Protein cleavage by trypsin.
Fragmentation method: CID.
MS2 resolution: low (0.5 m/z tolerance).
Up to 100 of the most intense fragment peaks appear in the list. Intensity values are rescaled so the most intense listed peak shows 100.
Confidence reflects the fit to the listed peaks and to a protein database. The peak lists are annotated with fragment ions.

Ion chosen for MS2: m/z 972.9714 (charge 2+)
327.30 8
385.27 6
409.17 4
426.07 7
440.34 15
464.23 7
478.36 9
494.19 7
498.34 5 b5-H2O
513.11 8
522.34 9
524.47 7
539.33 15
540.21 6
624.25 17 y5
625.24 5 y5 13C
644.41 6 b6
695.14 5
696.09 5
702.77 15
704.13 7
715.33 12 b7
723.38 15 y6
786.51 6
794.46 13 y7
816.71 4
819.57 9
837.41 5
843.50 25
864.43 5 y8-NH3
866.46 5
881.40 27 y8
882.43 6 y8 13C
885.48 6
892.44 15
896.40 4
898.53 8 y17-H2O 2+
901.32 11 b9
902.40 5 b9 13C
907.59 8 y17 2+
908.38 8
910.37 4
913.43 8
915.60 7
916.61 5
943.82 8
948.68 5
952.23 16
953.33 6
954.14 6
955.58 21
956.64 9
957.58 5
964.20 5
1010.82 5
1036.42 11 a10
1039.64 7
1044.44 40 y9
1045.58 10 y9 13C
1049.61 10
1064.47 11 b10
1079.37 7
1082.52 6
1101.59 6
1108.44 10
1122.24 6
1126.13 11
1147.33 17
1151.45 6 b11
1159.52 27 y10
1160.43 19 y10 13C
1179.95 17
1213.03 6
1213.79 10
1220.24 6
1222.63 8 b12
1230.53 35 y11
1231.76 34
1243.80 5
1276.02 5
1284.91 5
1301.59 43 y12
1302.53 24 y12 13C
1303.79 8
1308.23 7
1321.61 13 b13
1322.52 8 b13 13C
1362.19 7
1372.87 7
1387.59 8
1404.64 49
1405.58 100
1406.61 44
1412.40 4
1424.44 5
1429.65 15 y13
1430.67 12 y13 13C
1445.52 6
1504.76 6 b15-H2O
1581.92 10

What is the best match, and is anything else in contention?
- MPSSLQAADYSAVSNYIK 99%

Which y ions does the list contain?
y5, y6, y7, y8, y9, y10, y11, y12, y13 and y17.

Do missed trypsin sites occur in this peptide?
Missed sites: 0.

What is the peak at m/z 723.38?
Identity of m/z 723.38: y6 - the last 6 residues (VSNYIK), charge 1+.

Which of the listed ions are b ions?
b6, b7, b9, b10, b11, b12 and b13.